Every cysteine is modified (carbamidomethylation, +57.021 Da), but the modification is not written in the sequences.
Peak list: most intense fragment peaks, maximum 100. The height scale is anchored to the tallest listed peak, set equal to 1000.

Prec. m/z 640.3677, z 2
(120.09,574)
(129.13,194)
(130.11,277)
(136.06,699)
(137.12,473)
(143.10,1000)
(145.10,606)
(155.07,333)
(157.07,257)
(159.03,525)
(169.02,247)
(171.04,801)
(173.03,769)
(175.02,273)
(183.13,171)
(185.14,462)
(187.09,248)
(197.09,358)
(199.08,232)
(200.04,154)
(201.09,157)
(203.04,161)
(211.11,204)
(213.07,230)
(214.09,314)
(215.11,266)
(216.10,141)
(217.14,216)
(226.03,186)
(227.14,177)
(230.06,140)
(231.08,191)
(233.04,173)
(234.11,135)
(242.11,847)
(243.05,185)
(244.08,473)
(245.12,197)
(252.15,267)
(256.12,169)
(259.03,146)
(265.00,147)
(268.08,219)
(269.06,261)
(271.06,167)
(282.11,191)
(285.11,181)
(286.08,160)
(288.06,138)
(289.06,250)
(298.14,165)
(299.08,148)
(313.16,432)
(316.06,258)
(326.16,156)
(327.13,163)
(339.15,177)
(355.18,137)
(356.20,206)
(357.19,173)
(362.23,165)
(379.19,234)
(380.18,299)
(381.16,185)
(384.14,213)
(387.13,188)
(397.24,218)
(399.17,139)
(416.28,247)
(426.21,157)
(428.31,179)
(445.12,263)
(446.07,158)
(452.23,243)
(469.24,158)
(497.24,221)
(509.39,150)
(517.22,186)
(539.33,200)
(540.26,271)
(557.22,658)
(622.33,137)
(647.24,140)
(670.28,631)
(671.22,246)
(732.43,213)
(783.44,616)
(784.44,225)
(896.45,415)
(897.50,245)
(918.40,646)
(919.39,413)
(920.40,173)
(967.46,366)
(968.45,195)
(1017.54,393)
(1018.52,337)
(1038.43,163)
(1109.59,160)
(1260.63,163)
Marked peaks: 155.07 y1 +K[+8.0142] | 269.06 y2 +N | 397.24 y3 +Q | 557.22 y4 +C | 670.28 y5 +L | 783.44 y6 +L | 896.45 y7 +L | 967.46 y8 +A | 1038.43 y9 +A | 1109.59 y10 +A | 171.04 b2 +GL | 242.11 b3 +A | 313.16 b4 +A | 384.14 b5 +A | 497.24 b6 +L | 379.19 y3-H2O | 380.18 y3-NH3 | 143.10 a2 | 214.09 a3 | 285.11 a4 | 356.20 a5 | 671.22 y5 13C | 784.44 y6 13C | 897.50 y7 13C | 968.45 y8 13C
Proposed peptide: GLAAALLLCQNK[+8.0142] (0.99)
Molecular formula: C49[13C]6H98N14[15N]2O16S; Error: -0.1 ppm; Explained intensity: 34%; From protein: U4/U6.U5 tri-snRNP-associated protein 1 (SART1, O43290); Measured neutral mass: 1278.721 Da

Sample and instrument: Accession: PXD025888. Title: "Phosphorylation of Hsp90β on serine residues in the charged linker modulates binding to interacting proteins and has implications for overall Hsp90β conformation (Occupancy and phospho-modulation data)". The sample originates from Homo sapiens. Data acquired on Orbitrap Fusion. Fragments were measured at unit resolution, so match them within 0.5 m/z.